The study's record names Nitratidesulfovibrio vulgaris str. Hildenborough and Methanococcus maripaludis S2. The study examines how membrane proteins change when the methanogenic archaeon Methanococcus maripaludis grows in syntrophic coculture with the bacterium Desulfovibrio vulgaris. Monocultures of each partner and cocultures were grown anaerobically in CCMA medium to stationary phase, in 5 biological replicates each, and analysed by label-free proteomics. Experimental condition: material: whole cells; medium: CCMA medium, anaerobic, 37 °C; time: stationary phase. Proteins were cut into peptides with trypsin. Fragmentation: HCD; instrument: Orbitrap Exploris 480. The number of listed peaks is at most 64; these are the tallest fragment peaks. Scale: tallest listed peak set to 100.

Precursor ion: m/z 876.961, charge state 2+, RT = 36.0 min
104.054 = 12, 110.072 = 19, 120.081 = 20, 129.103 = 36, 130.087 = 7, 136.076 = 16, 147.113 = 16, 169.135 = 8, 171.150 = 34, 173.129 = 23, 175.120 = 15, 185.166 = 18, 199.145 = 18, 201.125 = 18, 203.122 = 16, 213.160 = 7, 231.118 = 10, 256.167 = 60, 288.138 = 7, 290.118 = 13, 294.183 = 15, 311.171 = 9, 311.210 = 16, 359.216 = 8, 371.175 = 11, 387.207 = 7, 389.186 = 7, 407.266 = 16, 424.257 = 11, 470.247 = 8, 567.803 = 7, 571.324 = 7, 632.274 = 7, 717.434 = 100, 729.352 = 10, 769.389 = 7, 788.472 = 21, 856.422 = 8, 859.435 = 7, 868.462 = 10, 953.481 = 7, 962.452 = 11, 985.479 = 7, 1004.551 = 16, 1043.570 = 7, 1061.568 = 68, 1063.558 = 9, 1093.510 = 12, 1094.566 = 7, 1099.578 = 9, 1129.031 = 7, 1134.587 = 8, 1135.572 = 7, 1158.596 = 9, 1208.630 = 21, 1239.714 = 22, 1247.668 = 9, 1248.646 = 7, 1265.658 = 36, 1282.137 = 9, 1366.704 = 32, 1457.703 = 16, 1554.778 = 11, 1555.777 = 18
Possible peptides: {"VVGMTGFGESAPGGVLFK": "high"}
Modified residues: none
Calculated mass: 1751.8916 Da
Matched intensity: 64%
Backbone bonds with an ion: 12 of 17
Source protein: Transketolase (tkt, Q728S3)
Species: Nitratidesulfovibrio vulgaris
Interpreted peaks: 717.434 is y7, 1061.568 is y11, 256.167 is b3, 129.103 is y1-H2O, 1265.658 is y13, 171.150 is a2, 1366.704 is y14, 788.472 is y8, 1208.630 is y12, 120.081 is F immonium, 199.145 is b2, 185.166 is internal VL-CO, 1555.777 is y16 iso1, 1004.551 is y10, 147.113 is y1, 407.266 is y3, 294.183 is y2, 290.118 is internal GMT, 104.054 is M immonium, 424.257 is internal PGGVL, 1554.778 is y16, 311.171 is internal PGGV, 470.247 is b5-H2O, 359.216 is a4, 213.160 is internal VL, 130.087 is y1-NH3, 389.186 is internal VGMT, 387.207 is b4, 571.324 is internal PGGVLF, 288.138 is internal VGM